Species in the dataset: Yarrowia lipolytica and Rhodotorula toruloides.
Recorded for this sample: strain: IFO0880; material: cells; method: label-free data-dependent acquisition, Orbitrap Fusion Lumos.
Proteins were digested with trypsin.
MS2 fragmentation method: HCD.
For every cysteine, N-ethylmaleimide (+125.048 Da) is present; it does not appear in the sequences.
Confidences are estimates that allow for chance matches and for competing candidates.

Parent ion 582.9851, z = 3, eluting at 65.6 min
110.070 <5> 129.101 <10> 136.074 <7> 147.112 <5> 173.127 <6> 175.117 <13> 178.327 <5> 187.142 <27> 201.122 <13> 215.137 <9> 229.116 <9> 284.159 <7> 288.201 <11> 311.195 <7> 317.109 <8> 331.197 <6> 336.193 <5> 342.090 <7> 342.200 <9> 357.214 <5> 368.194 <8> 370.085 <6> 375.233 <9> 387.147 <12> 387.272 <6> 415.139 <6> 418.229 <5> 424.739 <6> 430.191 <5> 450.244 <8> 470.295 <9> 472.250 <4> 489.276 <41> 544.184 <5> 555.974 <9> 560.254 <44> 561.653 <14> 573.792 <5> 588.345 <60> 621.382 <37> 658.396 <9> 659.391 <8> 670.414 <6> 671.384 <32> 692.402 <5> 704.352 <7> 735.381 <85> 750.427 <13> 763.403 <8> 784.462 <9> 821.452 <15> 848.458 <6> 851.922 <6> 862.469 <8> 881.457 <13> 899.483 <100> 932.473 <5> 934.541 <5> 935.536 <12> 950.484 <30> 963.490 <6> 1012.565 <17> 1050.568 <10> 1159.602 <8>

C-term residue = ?
Arginine, symbol R.

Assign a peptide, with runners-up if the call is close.
KLDILSNDIM(ox)VNSLR
Assignment confidence: 99%

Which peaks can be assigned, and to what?
899.48 is b8, 735.38 is y6, 588.35 is y5, 489.28 is y4, 671.38 is y6-CH4SO, 1012.57 is b9, 561.65 is prec-CH4SO 3+, 201.12 is internal LS, 175.12 is y1, 288.20 is y2, 342.20 is internal LDI, 375.23 is y3, 229.12 is internal LD, 784.46 is b7, 470.30 is b4, 450.24 is b8 2+, 368.19 is y6 2+, 317.11 is internal SND, 1159.60 is b10, 424.74 is y7 2+, 963.49 is y8, 173.13 is internal LS-CO, 848.46 is y7, 670.41 is b6, 357.21 is b3, 430.19 is internal LSND, 336.19 is y6-CH4SO 2+, 472.25 is y4-NH3

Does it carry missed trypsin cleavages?
1 altogether: after K1.

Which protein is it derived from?
fructose-bisphosphatase (Rt10032_c08g3719, A0A511KH65, Rhodotorula toruloides), residues 78 to 92 (shared; other genes: 2).